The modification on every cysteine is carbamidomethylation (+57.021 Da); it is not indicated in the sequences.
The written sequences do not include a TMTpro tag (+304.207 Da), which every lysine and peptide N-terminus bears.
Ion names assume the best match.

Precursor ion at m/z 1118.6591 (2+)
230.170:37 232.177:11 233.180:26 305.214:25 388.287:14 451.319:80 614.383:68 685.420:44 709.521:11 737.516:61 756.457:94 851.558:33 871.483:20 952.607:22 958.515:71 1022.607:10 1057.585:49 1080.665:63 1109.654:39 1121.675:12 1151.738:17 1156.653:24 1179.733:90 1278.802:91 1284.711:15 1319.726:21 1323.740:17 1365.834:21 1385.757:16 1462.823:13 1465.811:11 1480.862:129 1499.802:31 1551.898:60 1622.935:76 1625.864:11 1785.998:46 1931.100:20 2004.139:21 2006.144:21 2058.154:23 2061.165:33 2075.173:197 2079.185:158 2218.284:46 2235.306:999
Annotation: 451.319 = y(1), 614.383 = y(2), 685.420 = y(3), 756.457 = y(4), 871.483 = y(5), 958.515 = y(6), 1057.585 = y(7), 1156.653 = y(8), 1284.711 = y(9), 1385.757 = y(10), 1499.802 = y(11), 737.516 = b(1), 851.558 = b(2), 952.607 = b(3), 1080.665 = b(4), 1179.733 = b(5), 1278.802 = b(6), 1365.834 = b(7), 1480.862 = b(8), 1551.898 = b(9), 1622.935 = b(10), 1785.998 = b(11), 709.521 = a(1), 1151.738 = a(5), 1109.654 = parent-H2O^2+, 305.214 = cleaved tag
Proposed sequence: KNTQVVSDAAYK (almost certain)
Precursor mass error: -0.4 ppm
Matched intensity: 43%
Cleavages seen: 11 of 11
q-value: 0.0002
Species: Rattus norvegicus
Observed mass: 2235.304 Da

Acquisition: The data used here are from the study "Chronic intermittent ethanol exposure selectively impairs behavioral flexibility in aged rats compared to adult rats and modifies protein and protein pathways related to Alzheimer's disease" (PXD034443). Biological source: Rattus norvegicus. The sample: material: hippocampus; time: aged (70 weeks old at start); tmt mix: ethanol gavage and water gavage rats; fraction: 11. Digested with trypsin. The peptides were measured on Q Exactive HF.